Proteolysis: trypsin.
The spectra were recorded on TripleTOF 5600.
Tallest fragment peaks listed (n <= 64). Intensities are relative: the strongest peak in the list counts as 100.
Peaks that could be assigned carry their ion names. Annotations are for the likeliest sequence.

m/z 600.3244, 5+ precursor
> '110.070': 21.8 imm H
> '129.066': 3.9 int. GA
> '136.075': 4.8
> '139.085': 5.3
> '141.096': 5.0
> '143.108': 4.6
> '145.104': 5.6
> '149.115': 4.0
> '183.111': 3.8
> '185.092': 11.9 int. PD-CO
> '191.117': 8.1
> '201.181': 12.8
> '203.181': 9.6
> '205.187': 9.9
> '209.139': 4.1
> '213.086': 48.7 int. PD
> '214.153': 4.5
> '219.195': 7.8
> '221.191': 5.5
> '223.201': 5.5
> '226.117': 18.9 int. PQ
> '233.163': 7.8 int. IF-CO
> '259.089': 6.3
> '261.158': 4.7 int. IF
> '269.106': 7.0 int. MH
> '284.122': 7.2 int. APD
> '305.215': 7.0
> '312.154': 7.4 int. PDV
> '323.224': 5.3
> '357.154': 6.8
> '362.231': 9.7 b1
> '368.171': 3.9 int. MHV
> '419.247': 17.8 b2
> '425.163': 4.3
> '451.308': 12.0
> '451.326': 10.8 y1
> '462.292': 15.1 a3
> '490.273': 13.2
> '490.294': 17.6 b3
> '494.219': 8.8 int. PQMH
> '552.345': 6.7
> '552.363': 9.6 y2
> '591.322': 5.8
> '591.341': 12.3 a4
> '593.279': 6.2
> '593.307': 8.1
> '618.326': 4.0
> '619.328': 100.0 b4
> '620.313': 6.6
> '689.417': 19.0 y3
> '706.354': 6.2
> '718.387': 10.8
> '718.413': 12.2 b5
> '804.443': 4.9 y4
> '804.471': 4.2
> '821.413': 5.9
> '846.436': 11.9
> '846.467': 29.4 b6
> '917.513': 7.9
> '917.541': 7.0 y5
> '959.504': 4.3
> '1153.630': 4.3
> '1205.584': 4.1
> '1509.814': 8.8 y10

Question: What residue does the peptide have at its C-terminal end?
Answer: Residue: lysine (K).

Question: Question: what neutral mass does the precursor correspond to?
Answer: 2996.586 Da, found by subtracting 1.00728 from the m/z and multiplying the difference by 5.

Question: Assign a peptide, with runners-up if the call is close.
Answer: [iTRAQ8plex]-GGAEVQIFAPDVPQMHVIDHTK[iTRAQ8plex] [very high]

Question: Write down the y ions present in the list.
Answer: y1, y2, y3, y4, y5 and y10.

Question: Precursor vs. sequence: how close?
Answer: A theoretical m/z of 600.3273 puts the error at -4.9 ppm.

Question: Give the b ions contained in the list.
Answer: b1, b2, b3, b4, b5 and b6.

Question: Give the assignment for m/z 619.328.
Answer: The ion at m/z 619.328 is b4, corresponding to the first 4 residues (GGAE), charge 1+.